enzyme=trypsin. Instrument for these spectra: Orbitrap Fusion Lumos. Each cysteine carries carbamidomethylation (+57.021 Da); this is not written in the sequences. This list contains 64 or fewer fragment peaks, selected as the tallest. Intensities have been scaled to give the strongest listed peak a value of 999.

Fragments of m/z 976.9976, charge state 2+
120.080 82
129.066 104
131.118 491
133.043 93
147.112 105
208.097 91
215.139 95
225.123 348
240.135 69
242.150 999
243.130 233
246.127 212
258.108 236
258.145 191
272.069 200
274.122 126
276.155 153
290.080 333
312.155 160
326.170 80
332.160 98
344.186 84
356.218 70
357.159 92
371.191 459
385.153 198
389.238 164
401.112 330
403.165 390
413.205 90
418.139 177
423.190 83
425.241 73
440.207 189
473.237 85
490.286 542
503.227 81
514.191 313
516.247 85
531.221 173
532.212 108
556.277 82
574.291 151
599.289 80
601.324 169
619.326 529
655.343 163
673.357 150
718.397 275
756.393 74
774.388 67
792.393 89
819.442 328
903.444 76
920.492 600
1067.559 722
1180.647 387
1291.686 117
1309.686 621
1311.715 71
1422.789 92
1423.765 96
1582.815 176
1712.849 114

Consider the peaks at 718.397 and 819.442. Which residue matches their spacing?
The spacing comes out at 101.045. That corresponds to threonine (T), residue mass 101.048.

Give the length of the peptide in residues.
16 residues in total.

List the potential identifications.
1. LQECIELFTTVETLEK [99%]

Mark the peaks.
147.11 [y1]; 276.16 [y2]; 389.24 [y3]; 490.29 [y4]; 619.33 [y5]; 718.40 [y6]; 819.44 [y7]; 920.49 [y8]; 1067.56 [y9]; 1180.65 [y10]; 1309.69 [y11]; 655.34 [y11^2]; 242.15 [b2]; 371.19 [b3]; 531.22 [b4]; 258.15 [y2-18]; 601.32 [y5-18]; 1291.69 [y11-18]; 225.12 [b2-17]; 514.19 [b4-17]; 503.23 [a4]; 215.14 [internal-TL]; 246.13 [internal-CI-28]; 258.11 [internal-QE]; 272.07 [internal-EC-18]; 274.12 [internal-CI]; 290.08 [internal-EC]; 356.22 [internal-IEL]; 385.15 [internal-ECI-18]; 403.17 [internal-ECI]; 418.14 [internal-QEC]; 516.25 [internal-CIEL]; 120.08 [imm(F)]; 133.04 [imm(C(cam))]

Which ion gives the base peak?
Assignment for m/z 242.150: b2, i.e. the first 2 residues (LQ), charge 1+.

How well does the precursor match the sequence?
That is an error of -0.3 ppm, since the calculated m/z is 976.9979.

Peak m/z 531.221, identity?
m/z 531.221 is due to b4, that is, the first 4 residues (LQEC), charge 1+.